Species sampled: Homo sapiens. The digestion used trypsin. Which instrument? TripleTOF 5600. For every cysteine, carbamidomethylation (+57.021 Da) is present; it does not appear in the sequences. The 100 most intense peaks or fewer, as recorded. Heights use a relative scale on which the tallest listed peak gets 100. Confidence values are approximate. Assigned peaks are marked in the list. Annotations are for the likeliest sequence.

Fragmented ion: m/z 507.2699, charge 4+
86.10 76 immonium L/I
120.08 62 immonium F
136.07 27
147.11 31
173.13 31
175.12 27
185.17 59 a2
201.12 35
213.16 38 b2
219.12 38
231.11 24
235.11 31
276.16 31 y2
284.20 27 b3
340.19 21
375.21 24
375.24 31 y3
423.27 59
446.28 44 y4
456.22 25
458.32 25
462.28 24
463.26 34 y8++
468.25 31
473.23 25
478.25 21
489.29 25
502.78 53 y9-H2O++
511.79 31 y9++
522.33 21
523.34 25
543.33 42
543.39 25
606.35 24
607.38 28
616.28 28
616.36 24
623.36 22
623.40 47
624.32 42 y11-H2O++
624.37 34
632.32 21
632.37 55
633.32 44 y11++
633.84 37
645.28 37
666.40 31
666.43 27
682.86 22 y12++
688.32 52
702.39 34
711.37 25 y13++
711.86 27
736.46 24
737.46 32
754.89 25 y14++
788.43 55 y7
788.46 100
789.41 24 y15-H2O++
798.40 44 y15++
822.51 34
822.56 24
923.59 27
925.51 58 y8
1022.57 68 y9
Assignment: LVAFSSGVENPHGVWAVTR 99%
Modifications: none
Molecular formula: C92H140N26O26
Theoretical neutral mass: 2025.0432 Da
Error: +3.6 ppm
Explained intensity: 39%
Backbone bonds with an ion: 13 of 18
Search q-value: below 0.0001
Taxon: Homo sapiens
Observed mass: 2025.050 Da
Order not fixed by the main ion series: L1-V2, E9-N10, G13-W15, T18-R19